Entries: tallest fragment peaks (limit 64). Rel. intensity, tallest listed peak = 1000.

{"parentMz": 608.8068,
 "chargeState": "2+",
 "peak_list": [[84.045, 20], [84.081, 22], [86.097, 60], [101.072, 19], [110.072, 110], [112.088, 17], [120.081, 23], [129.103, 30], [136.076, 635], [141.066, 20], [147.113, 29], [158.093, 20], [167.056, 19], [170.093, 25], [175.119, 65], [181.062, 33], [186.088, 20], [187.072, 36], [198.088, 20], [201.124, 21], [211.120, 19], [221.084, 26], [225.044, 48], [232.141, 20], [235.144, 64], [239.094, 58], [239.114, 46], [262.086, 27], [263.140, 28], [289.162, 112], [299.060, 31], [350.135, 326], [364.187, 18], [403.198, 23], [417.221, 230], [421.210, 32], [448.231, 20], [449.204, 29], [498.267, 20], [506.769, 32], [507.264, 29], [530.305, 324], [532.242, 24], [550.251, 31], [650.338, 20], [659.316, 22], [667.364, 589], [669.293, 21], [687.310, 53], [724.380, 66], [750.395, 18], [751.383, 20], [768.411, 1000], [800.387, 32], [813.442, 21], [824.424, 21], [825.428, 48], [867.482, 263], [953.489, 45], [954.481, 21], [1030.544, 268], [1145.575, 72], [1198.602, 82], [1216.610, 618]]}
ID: ADYVTHIQGGR [0.99]
Calculated mass: 1215.5996 Da; Precursor mass error: -0.5 ppm; Backbone bonds with an ion: 10 of 10; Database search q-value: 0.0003; Source protein: 3-deoxy-D-manno-octulosonate 8-phosphate phosphatase KdsC (kdsC, A0A7H8UL28)
Ions assigned: y1 175.119 | y2 232.141 | y3 289.162 | y4 417.221 | y5 530.305 | y6 667.364 | y7 768.411 | y8 867.482 | y9 1030.544 | y10 1145.575 | b2 187.072 | b3 350.135 | b4 449.204 | b5 550.251 | b6 687.310 | b7 800.387 | y1-17 158.093 | y6-17 650.338 | y7-18 750.395 | y7-17 751.383 | y9-18^2 506.769 | y9-17^2 507.264 | b5-18 532.242 | a4 421.210 | a6 659.316 | prec 1216.610 | internal-QG 186.088 | internal-VT 201.124 | internal-TH-28 211.120 | internal-YV-28 235.144 | internal-TH 239.114 | internal-YV 263.140 | internal-YVT 364.187 | Q-17 immonium 84.045 | L/I immonium 86.097 | Q immonium 101.072 | H immonium 110.072 | R-17 immonium 112.088 | Y immonium 136.076

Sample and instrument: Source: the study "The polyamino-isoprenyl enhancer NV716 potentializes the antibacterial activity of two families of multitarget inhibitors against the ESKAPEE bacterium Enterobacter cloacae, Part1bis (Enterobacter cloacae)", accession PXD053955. The sample under study is from Enterobacter cloacae. Conditions of this sample: strain: ATCC 23355; material: cell lysate; extract: streptavidin enrichment of click-labelled proteins. The digestion used trypsin. Measurements were performed with Q Exactive Plus as the instrument. Note that fragments of known charge are reported as if singly charged.